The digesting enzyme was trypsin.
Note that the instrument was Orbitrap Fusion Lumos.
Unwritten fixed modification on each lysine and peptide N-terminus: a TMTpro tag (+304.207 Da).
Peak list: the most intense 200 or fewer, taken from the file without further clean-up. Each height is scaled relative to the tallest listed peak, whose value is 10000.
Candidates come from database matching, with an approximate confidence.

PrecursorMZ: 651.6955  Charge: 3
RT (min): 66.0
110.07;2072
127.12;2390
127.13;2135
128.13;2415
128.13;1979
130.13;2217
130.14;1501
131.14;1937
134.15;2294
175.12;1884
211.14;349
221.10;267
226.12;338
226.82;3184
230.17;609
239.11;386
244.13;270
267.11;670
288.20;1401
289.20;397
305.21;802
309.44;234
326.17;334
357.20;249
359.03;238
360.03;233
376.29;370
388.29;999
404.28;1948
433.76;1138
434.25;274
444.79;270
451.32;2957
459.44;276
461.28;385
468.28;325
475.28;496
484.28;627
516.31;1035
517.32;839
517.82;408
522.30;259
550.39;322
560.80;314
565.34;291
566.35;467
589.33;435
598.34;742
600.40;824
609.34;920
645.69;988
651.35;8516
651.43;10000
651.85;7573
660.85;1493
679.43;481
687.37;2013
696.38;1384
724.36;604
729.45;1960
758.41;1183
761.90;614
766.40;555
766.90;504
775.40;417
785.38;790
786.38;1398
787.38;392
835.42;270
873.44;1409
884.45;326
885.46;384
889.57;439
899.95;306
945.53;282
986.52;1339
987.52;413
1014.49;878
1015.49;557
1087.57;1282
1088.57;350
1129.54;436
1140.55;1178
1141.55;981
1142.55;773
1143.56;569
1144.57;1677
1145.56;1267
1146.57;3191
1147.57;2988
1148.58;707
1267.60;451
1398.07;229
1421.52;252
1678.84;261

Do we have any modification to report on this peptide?
No.

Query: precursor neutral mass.
1952.065 Da, from (m/z − 1.00728) × 3.

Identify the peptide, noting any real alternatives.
{"VPVEHTLDAVNIADR": "99%"}

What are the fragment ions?
y(1) = 175.12 | y(6) = 687.37 | y(7) = 758.41 | y(8) = 873.44 | y(9) = 986.52 | y(10) = 1087.57 | y(14)^2+ = 775.40 | b(1) = 404.28 | b(3) = 600.40 | b(4) = 729.45 | b(5)^2+ = 433.76 | b(6)^2+ = 484.28 | b(8)^2+ = 598.34 | y(14)-H2O^2+ = 766.40 | b(6)-H2O^2+ = 475.28 | b(8)-H2O^2+ = 589.33 | a(1) = 376.29 | p-H2O^3+ = 645.69 | int PVE = 326.17 | H immonium = 110.07 | intact tag = 305.21 | reporter = 127.12 | reporter = 127.13 | reporter = 128.13 | reporter = 128.13 | reporter = 130.13 | reporter = 130.14 | reporter = 131.14 | reporter = 134.15 | b(5)^2+ isotope = 434.25 | y(14)-H2O^2+ isotope = 766.90 | y(9) isotope = 987.52 | y(10) isotope = 1088.57

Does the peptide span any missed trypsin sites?
None were missed.

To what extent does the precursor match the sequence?
Referenced to the computed m/z of 651.6957, the error is -0.3 ppm.

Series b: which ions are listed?
b1, b3, b4, b5, b6 and b8.